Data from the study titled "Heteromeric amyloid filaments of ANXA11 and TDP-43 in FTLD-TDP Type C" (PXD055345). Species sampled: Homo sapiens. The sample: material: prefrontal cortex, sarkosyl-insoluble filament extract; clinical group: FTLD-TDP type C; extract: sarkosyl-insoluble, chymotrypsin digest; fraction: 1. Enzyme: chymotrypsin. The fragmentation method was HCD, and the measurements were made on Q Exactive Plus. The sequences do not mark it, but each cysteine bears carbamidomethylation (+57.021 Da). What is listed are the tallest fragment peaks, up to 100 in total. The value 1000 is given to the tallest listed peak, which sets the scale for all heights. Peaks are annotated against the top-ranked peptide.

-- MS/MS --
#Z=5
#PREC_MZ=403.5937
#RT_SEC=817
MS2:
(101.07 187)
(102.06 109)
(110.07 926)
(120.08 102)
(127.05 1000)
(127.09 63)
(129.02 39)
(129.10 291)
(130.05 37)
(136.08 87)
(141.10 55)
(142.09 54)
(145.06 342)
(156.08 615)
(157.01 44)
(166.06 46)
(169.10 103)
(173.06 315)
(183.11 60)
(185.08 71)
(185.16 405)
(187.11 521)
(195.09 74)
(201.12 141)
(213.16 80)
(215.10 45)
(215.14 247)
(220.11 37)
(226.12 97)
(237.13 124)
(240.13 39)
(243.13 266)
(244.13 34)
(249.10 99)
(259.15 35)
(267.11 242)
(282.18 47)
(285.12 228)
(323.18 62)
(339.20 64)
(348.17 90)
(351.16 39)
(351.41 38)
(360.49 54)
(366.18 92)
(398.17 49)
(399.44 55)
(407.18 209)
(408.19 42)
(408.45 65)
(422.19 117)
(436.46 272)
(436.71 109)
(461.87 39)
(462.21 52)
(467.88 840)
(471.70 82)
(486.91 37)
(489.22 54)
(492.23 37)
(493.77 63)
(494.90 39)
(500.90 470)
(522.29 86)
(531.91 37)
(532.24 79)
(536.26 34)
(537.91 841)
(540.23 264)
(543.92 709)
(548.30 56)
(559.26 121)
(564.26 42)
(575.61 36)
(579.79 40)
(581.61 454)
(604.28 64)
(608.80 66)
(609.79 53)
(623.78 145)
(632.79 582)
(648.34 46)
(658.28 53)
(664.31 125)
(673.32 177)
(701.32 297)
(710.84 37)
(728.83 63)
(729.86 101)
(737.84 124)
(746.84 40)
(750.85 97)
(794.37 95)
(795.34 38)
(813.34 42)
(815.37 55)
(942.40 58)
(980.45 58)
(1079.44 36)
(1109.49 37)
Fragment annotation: 101.07 = imm(Q), 102.06 = imm(E), 110.07 = imm(H), 145.06 = a2+, 156.08 = y1+, 173.06 = b2+, 185.16 = int(VI-CO), 187.11 = int(DV-CO), 195.09 = int(HG), 213.16 = int(VI), 215.10 = int(DV), 215.14 = int(IE-CO), 237.13 = int(VH), 243.13 = int(IE), 267.11 = y2-H2O+, 285.12 = y2+, 323.18 = int(HGK), 348.17 = int(EVH-H2O), 360.49 = y8+++, 366.18 = int(EVH), 398.17 = y6-H2O++, 407.18 = y6++, 422.19 = y10+++, 467.88 = y11+++, 471.70 = y7++, 500.90 = y12+++, 540.23 = y8++, 543.92 = y13+++, 581.61 = y14+++, 604.28 = y9++, 623.78 = y10-H2O++, 632.79 = y10++, 701.32 = y11++, 750.85 = y12++, 795.34 = y6-H2O+, 813.34 = y6+, 815.37 = y13++, 942.40 = y7+
Best candidate: GDVIEVHGKHEERQDEH
Match confidence: 99%
Lower-ranked matches: -
Modifications: none
Molecular formula: C83H128N28O31
Calculated monoisotopic mass: 2012.9300 Da
Bonds covered: 12 of 16
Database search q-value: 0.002
Protein: Alpha-crystallin B chain (CRYAB, P02511)
Protein's organism: Homo sapiens
Termini: one end was not made by the enzyme
Stretches of unproven order: G1-D2, E12-D15